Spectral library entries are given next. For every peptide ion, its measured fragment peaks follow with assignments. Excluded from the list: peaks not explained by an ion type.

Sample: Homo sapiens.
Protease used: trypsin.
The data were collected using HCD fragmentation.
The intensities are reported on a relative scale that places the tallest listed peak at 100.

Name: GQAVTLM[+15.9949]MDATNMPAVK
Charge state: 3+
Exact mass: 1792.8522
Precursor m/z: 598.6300
#m/z|height|ion
129.103|14|y1-18
130.087|16|y1-17
141.103|7|int PA-28
143.119|9|int AV-28
147.114|24|y1
169.062|53|b2-17
169.098|23|int PA
171.114|7|int AV
186.088|92|b2
240.099|10|b3-17
246.182|13|y2
247.076|9|int MD
254.151|16|int AVT-18
257.126|61|b3
261.128|11|int LM[+15.9949]
268.167|17|int PAV
272.161|9|int AVT
279.084|13|int M[+15.9949]M
300.139|6|int MPA
317.220|8|y3
362.176|10|int TLM[+15.9949]
394.112|16|int M[+15.9949]MD
414.273|100|y4
545.316|20|y5
552.318|8|b6-18
659.360|33|y6
760.408|29|y7
831.446|25|y8
928.462|9|y9-18
929.450|8|y9-17
946.473|23|y9
1059.495|8|y10-18
1077.511|18|y10
//
Confidence in the match: 0.95

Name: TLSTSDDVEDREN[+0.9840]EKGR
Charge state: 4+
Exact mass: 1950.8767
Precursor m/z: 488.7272
#m/z|height|ion
102.055|30|immonium E
161.092|18|int ST-28
171.077|10|int ST-18
175.119|16|y1
187.144|100|a2
189.087|29|int ST
201.123|8|int LS
203.066|7|int SD
215.139|24|b2
217.082|11|int ED-28
236.138|6|y4-18^2+
245.076|13|int ED
318.094|5|int SDD
445.232|10|y7^2+
493.734|5|y8-18^2+
502.741|20|y8^2+
567.263|34|y9^2+
574.253|7|b15^3+
616.798|23|y10^2+
674.308|21|y11^2+
731.824|21|y12^2+
766.334|10|y13-18^2+
775.341|69|y13^2+
//
Confidence in the match: 0.99